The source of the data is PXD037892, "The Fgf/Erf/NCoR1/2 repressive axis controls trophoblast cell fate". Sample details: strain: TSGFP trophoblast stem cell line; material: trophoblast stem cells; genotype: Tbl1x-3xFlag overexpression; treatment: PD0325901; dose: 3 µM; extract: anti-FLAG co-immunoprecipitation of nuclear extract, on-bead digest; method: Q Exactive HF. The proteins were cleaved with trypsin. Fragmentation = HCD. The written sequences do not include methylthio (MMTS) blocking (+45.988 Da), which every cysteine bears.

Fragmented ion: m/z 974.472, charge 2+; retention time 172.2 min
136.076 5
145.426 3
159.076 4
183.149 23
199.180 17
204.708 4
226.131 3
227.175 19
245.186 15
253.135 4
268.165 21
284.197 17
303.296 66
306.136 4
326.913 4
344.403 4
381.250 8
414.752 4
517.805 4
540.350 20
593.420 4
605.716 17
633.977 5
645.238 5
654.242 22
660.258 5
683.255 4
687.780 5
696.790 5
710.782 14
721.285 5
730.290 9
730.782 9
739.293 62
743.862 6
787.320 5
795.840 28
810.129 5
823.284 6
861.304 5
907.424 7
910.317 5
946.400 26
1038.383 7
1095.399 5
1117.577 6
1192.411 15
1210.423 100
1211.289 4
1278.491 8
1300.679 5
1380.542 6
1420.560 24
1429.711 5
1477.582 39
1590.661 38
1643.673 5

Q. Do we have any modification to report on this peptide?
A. The answer is no.

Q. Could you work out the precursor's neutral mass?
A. Evaluating 2 × (m/z − 1.00728) gives 1946.929 Da.

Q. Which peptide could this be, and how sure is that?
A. SANYCHTSQGDPIGLILL [confident, 99%]

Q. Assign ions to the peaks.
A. 136.08 imm. Y; 159.08 b2+; 227.18 y2-H2O+; 245.19 y2+; 268.17 int PIG; 284.20 int IGL; 381.25 int PIGL; 605.72 b11++; 645.24 b12-H2O++; 654.24 b12++; 710.78 b13++; 730.29 b14-H2O++; 730.78 b14-NH3++; 739.29 b14++; 787.32 b15-NH3++; 795.84 b15++; 823.28 b7+; 910.32 b8+; 1038.38 b9+; 1095.40 b10+; 1192.41 b11-H2O+; 1210.42 b11+; 1420.56 b13+; 1477.58 b14+; 1590.66 b15+

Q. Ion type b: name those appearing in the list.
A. b2, b7, b8, b9, b10, b11, b12, b13, b14 and b15.

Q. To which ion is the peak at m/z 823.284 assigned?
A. The ion b7+ gives the peak at m/z 823.284; it corresponds to the first 7 residues (SANYCHT), charge 1+.

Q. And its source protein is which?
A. Poly [ADP-ribose] polymerase (Parp1, Q921K2), residues 904 to 921.

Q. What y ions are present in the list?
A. y2.